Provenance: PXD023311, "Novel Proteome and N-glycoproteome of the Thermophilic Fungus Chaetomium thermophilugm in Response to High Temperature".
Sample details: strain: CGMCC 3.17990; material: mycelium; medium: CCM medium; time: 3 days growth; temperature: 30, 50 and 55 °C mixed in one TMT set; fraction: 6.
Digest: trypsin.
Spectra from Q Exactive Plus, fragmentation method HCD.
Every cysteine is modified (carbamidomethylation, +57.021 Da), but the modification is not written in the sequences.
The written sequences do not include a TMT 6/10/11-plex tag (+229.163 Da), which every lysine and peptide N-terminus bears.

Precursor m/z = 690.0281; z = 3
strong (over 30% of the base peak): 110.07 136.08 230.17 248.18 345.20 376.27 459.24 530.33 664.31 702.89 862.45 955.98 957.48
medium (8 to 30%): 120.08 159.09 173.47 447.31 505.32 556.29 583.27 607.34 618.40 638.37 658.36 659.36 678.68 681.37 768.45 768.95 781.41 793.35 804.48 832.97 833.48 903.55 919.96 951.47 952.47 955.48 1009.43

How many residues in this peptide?
Residue count: 13.

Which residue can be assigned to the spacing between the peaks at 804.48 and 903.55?
The separation is 99.07, consistent with valine (V) at residue mass 99.07.

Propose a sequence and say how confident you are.
N[Deamidated]GFDETDRVWLEK (0.99)

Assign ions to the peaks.
immonium F (120.08) | immonium W (159.09) | intact tag (230.17) | b1+ (345.20) | y1+ (376.27) | y2+ (505.32) | y6++ (530.33) | y11+++ (556.29) | b8++ (583.27) | y3+ (618.40) | y8++ (638.37) | b4+ (664.31) | y9++ (702.89) | b5+ (793.35) | y4+ (804.48) | y12++ (862.45) | y5+ (903.55) | b7+ (1009.43)